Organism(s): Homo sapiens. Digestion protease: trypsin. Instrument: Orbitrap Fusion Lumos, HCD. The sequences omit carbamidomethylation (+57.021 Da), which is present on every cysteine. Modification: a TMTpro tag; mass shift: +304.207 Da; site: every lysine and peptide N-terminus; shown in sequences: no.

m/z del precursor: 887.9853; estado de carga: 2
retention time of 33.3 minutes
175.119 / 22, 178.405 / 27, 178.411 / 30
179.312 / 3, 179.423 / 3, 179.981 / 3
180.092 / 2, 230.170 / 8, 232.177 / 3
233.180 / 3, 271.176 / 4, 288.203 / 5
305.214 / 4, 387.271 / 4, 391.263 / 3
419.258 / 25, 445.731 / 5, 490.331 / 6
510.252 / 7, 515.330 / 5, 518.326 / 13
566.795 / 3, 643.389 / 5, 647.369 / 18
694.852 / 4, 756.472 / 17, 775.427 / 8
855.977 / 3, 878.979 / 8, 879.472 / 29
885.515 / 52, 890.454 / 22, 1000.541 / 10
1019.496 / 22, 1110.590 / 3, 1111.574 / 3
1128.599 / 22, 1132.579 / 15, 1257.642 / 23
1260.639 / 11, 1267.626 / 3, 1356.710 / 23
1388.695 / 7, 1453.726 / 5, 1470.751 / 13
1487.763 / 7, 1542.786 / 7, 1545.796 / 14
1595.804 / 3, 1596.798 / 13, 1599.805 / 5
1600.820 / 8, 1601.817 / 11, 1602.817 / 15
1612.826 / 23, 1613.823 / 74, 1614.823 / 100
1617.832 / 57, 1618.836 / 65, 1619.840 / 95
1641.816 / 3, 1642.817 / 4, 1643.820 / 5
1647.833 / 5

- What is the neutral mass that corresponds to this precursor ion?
  With 1.00728 as the proton mass, (m/z − 1.00728) × 2 = 1773.956 Da.

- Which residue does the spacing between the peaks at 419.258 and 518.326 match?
  For a gap of 99.068, the match is valine (V), with residue mass 99.068.

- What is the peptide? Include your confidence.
  NVEQDELQQVIR, almost certain, 99%

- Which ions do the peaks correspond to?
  {"y1": 175.119, "y2-17": 271.176, "y2": 288.203, "whole tag": 305.214, "y3": 387.271, "a1": 391.263, "b1": 419.258, "a2": 490.331, "y4": 515.330, "b2": 518.326, "y5": 643.389, "b3": 647.369, "y6": 756.472, "b4": 775.427, "precursor-18(2+)": 878.979, "precursor-17(2+)": 879.472, "y7": 885.515, "b5": 890.454, "y8": 1000.541, "b6": 1019.496, "y9-18": 1110.590, "y9-17": 1111.574, "y9": 1128.599, "b7": 1132.579, "y10": 1257.642, "b8": 1260.639, "y11": 1356.710, "b9": 1388.695, "b10-17": 1470.751, "b10": 1487.763}

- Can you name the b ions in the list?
  b1, b2, b3, b4, b5, b6, b7, b8, b9 and b10.

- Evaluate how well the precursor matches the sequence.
  We calculate m/z 887.9846, so the error is +0.8 ppm.